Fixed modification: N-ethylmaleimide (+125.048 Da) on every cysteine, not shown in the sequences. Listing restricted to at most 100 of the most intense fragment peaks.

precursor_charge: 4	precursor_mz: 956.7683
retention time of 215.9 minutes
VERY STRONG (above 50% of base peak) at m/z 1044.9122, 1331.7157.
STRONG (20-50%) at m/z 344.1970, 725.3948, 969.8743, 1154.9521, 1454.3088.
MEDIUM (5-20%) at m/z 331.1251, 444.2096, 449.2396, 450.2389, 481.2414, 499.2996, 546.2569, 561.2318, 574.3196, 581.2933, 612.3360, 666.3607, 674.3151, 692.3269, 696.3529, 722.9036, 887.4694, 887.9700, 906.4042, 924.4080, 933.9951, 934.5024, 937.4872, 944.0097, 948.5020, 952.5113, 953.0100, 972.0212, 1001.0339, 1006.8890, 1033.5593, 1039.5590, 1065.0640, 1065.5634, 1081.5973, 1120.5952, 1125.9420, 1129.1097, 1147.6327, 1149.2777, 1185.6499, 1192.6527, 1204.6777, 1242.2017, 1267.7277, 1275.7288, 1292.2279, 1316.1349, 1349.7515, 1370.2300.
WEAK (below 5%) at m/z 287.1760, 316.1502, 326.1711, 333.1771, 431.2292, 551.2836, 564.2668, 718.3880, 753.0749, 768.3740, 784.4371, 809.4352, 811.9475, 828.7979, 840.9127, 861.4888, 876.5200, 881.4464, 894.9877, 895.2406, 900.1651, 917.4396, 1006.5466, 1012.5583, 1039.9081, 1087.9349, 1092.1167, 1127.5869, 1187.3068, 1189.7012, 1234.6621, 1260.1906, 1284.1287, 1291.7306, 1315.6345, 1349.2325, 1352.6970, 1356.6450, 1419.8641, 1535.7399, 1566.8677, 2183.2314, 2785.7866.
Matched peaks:
m/z 499.30: y4
m/z 725.39: y6
m/z 887.47: y15++
m/z 944.01: y16++
m/z 1001.03: y17++
m/z 1065.06: y18++
m/z 1129.11: y19++
m/z 753.07: y19+++
m/z 1185.65: y20++
m/z 1242.20: y21++
m/z 1291.73: y22++
m/z 861.49: y22+++
m/z 1349.23: y23++
m/z 1454.31: y25++
m/z 969.87: y25+++
m/z 1012.56: y26+++
m/z 1566.87: y27++
m/z 1044.91: y27+++
m/z 1125.94: y29+++
m/z 1154.95: y30+++
m/z 1192.65: y31+++
m/z 449.24: b4
m/z 564.27: b5
m/z 692.33: b6
m/z 917.44: b8
m/z 1120.60: y19-NH3++
m/z 344.20: b3-H2O
m/z 431.23: b4-H2O
m/z 546.26: b5-H2O
m/z 674.32: b6-H2O
m/z 952.51: precursor-NH3++++
m/z 316.15: int(ISD)
m/z 326.17: int(PID)
m/z 331.13: int(SDQ)
m/z 444.21: int(ISDQ)
m/z 551.28: int(PQPID)
m/z 887.97: y15++ isotope
m/z 1065.56: y18++ isotope
m/z 1292.23: y22++ isotope
Peptide: FTISDQPQPIDVLLKQNIGEFLFALRDPEPQVR
Conf.: 0.99
Alternatives: nothing close
PTMs: none
Calculated monoisotopic mass: 3823.0309 Da
Precursor mass error: +3.5 ppm
Explained intensity: 55%
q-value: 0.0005
Protein: Cullin-associated NEDD8-dissociated protein 1 (Cand1, Q9VKY2)
Residues: 1007-1039
Order taken from the database: F1-T2, P9-I10, G19-D27, P28-E29, P30-R33

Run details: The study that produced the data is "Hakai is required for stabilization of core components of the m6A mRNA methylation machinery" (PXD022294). In terms of species, the sample is from Drosophila melanogaster. Sample conditions: strain: S2R+; material: cells; genotype: control knockdown (lacZ dsRNA). The digesting enzyme was trypsin. Spectra were acquired by HCD fragmentation; the instrument was Q Exactive Plus.